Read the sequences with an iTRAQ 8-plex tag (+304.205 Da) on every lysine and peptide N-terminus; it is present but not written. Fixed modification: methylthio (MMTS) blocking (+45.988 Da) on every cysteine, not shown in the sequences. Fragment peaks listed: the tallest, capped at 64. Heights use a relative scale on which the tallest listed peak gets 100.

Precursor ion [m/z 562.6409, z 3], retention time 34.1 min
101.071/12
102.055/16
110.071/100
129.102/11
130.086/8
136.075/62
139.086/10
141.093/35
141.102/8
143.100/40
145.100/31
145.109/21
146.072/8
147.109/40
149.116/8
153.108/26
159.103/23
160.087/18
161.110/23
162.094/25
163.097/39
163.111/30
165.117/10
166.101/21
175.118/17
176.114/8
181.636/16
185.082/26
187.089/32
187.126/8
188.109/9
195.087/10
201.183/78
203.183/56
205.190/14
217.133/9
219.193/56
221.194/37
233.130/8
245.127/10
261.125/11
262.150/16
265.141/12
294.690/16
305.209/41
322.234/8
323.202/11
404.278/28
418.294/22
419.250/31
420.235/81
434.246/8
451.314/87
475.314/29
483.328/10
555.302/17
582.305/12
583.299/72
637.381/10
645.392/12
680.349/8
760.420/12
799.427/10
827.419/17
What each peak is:
451.314 → y1
294.690 → y2^2+
645.392 → y3
323.202 → y3^2+
760.420 → y4
420.235 → b1
583.299 → b2
680.349 → b3
827.419 → b4
555.302 → a2
799.427 → a4
110.071 → imm. H
136.075 → imm. Y
305.209 → tag ion
Best match: DYPFVDGHK, very strong
Intensity explained: 34%
Bond coverage: 8 of 8
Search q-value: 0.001

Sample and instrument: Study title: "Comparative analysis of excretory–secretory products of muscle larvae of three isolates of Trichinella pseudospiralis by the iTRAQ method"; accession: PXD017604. Derived from Trichinella pseudospiralis. Conditions of this sample: material: excretory-secretory products of muscle larvae; time: muscle larva stage; isolates mixed: USA, Australia, Russia (2 channels each). Proteins were proteolysed with trypsin. Tandem mass spectra were obtained on Q Exactive.